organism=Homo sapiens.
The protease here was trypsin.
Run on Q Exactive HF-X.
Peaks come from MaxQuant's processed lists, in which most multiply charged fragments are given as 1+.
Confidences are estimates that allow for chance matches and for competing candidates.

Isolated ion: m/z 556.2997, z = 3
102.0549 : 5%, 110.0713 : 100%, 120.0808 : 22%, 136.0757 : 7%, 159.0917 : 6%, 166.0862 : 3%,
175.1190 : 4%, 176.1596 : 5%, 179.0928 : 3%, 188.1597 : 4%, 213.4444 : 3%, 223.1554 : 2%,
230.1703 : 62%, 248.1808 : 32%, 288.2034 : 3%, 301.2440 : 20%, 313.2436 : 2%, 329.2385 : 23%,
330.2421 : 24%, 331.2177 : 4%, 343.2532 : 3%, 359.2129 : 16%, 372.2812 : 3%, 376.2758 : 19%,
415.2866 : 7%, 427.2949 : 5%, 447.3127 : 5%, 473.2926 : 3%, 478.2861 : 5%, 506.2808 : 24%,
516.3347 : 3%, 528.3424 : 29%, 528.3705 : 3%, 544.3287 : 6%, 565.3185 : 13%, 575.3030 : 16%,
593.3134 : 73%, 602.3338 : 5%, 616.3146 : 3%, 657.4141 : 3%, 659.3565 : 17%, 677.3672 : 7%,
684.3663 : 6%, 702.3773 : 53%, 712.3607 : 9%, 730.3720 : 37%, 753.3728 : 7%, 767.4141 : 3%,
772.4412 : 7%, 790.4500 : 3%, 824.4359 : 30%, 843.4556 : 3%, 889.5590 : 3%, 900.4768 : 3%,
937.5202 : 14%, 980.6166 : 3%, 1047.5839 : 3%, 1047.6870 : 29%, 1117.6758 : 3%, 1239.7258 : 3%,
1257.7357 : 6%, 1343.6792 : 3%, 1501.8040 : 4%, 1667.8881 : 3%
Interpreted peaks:
166.0862	y1 +F
767.4141	y4 +K[TMT6plex]ED
824.4359	y5 +G
937.5202	y6 +L
359.2129	b1 +[TMT6plex]-E
506.2808	b2 +F
593.3134	b3 +S
730.3720	b4 +H
843.4556	b5 +L
900.4768	b6 +G
1257.7357	b7 +K[TMT6plex]
1501.8040	b9 +ED
575.3030	b3-H2O
712.3607	b4-H2O
1239.7258	b7-H2O
331.2177	a1
478.2861	a2
565.3185	a3
702.3773	a4
415.2866	int GK[TMT6plex]
528.3705	int LGK[TMT6plex]
544.3287	int GK[TMT6plex]E
602.3338	int K[TMT6plex]ED
657.4141	int LGK[TMT6plex]E
659.3565	int GK[TMT6plex]ED
102.0549	imm(E)
110.0713	imm(H)
120.0808	imm(F)
230.1703	intact tag
Proposed sequence: [TMT6plex]-EFSHLGK[TMT6plex]EDF (prob. 99%)
Mods: a TMT 6/10/11-plex tag on the N-terminus and a TMT 6/10/11-plex tag on K7 | Molecular formula: C71[13C]8H117N15[15N]2O22 | Calculated monoisotopic mass: 1665.8768 Da | Backbone bonds with an ion: 8 of 9 | From protein: Vitamin D-binding protein (GC, P02774) | Location: 31-40 | Observed mass: 1665.877 Da | Cleavage: one end was not made by the enzyme